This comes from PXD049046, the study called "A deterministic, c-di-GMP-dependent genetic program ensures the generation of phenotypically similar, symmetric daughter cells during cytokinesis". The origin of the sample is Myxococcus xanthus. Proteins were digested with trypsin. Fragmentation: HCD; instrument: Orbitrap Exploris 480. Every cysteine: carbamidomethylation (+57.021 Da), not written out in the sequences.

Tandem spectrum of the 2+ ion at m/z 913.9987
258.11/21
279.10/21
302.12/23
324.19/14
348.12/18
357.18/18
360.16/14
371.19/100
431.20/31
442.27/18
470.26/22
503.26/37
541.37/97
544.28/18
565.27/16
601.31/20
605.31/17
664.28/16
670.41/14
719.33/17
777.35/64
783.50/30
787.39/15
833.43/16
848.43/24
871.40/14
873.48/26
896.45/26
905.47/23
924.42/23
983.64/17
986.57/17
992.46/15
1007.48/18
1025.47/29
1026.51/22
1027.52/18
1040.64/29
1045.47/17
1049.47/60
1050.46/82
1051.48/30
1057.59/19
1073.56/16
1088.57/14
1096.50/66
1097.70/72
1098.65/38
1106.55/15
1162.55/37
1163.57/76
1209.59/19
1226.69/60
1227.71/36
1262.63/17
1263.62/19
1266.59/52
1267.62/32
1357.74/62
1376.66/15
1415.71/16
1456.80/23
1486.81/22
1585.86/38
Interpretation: IQEVMEGGTVLEPIIAK (prob. 0.99)
Elemental formula: C81H139N19O26S | Matched intensity: 31% | Observed mass: 1825.983 Da | Termini: one end was not made by the enzyme | Order taken from the database: I1-Q2, E6-G7, G8-V10, P13-K17
Matched peaks: 357.18 int QEV | 360.16 int EVM | 371.19 b3 | 442.27 a4 | 470.26 b4 | 541.37 y5 | 601.31 b5 | 670.41 y6 | 783.50 y7 | 905.47 parent-17(2+) | 1026.51 b10-18 | 1040.64 y10 | 1226.69 y12 | 1357.74 y13 | 1456.80 y14 | 1585.86 y15